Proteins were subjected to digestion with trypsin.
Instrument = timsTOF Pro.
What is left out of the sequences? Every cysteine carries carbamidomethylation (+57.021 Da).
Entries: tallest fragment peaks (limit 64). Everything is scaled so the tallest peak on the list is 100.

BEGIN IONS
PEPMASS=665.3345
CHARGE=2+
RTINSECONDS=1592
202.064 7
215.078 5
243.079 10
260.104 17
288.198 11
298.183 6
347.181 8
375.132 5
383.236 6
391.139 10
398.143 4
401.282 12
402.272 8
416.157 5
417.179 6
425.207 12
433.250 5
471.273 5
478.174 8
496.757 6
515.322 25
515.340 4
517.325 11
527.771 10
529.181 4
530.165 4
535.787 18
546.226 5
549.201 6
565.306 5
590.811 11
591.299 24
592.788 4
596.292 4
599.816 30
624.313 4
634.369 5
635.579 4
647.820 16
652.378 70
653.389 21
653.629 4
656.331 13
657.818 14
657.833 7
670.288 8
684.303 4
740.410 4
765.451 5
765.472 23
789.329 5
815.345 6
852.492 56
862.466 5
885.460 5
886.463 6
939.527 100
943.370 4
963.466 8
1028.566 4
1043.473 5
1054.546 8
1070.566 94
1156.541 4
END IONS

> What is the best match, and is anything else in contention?
MQMSSLHNIIR (prob. 0.99)

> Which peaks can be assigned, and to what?
939.53 = y8 | 1070.57 = y9 | 652.38 = y5 | 852.49 = y7 | 599.82 = y10^2+ | 515.32 = y4 | 591.30 = y10-NH3^2+ | 535.79 = y9^2+ | 260.10 = b2 | 656.33 = p-H2O^2+ | 401.28 = y3 | 425.21 = SSLH internal | 590.81 = y10-H2O^2+ | 288.20 = y2 | 391.14 = b3 | 243.08 = b2-NH3 | 478.17 = b4 | 815.35 = b7 | 383.24 = y6^2+

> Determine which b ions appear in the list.
b2, b3, b4 and b7.

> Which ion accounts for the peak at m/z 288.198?
Assignment for m/z 288.198: y2, i.e. the last 2 residues (IR), charge 1+.

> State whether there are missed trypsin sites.
No missed cleavages.

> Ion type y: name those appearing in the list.
y2, y3, y4, y5, y6, y7, y8, y9 and y10.